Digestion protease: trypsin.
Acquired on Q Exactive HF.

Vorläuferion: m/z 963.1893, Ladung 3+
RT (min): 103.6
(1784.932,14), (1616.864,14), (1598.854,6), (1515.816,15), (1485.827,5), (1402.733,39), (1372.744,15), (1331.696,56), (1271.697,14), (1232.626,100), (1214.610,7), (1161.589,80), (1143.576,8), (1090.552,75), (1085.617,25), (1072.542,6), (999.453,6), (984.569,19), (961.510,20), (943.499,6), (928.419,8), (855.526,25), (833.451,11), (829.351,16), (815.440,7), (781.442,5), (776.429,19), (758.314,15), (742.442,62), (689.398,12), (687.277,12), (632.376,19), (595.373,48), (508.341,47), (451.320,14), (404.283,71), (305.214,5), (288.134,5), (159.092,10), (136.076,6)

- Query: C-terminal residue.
  It is lysine (K).

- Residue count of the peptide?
  The peptide is 22 residues long.

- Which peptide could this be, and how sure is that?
  (tmtpro)-VPMGSGQEAAVAITWTEIFSGK(tmtpro) - 99%

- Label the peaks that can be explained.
  m/z 159.092: imm(W)
m/z 288.134: int TW
m/z 305.214: cleaved tag
m/z 404.283: b1
m/z 451.320: y1
m/z 508.341: y2
m/z 595.373: y3
m/z 632.376: b3
m/z 689.398: b4
m/z 742.442: y4
m/z 776.429: b5
m/z 815.440: b6-H2O
m/z 833.451: b6
m/z 855.526: y5
m/z 943.499: b7-H2O
m/z 961.510: b7
m/z 984.569: y6
m/z 1072.542: b8-H2O
m/z 1085.617: y7
m/z 1090.552: b8
m/z 1143.576: b9-H2O
m/z 1161.589: b9
m/z 1214.610: b10-H2O
m/z 1232.626: b10
m/z 1271.697: y8
m/z 1331.696: b11
m/z 1372.744: y9
m/z 1402.733: b12
m/z 1485.827: y10
m/z 1515.816: b13
m/z 1598.854: b14-H2O
m/z 1616.864: b14
m/z 1784.932: b15-H2O

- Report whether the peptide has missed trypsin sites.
  No missed sites.

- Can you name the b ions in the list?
  b1, b3, b4, b5, b6, b7, b8, b9, b10, b11, b12, b13 and b14.

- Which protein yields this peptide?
  Tyrosine-protein phosphatase non-receptor type 23 (Ptpn23, F1M951), residues 82 to 103.

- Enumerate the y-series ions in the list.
  y1, y2, y3, y4, y5, y6, y7, y8, y9 and y10.